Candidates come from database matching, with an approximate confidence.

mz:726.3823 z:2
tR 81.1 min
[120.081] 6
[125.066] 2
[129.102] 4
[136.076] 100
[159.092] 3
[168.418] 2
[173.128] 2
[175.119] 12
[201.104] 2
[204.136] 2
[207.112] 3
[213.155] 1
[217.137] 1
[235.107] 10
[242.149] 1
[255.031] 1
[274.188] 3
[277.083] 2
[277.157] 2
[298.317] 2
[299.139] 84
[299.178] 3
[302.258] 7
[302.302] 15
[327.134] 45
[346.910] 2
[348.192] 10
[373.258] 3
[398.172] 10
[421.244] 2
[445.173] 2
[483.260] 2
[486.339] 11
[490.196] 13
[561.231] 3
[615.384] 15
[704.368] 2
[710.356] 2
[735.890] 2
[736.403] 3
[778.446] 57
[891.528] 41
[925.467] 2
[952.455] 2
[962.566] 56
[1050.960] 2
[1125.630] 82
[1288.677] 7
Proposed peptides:
1. YYYALYELVVR (prob. 0.99)
Formula: C72H102N14O18 | Calculated monoisotopic mass: 1450.7497 Da | Explained intensity: 87% | From protein: Laminin subunit beta-2 (LAMB2, P55268) | Position in protein: 270-280 | Neutral mass: 1450.750 Da | Residues the ladder does not order: none
Peak labels:
136.08	immonium Y
175.12	y1
207.11	internal YA-CO
235.11	internal YA
274.19	y2
277.16	internal LY
299.14	a2
327.13	b2
348.19	internal YAL
373.26	y3
398.17	internal YYA
486.34	y4
490.20	b3
561.23	b4
615.38	y5
778.45	y6
891.53	y7
962.57	y8
1125.63	y9

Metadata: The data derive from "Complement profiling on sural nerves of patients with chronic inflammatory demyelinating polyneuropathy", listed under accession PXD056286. Species sampled: Homo sapiens. The sample: material: sural nerve. Proteolysis was carried out with trypsin. The mass spectrometer used was Q Exactive HF, with HCD as the fragmentation method.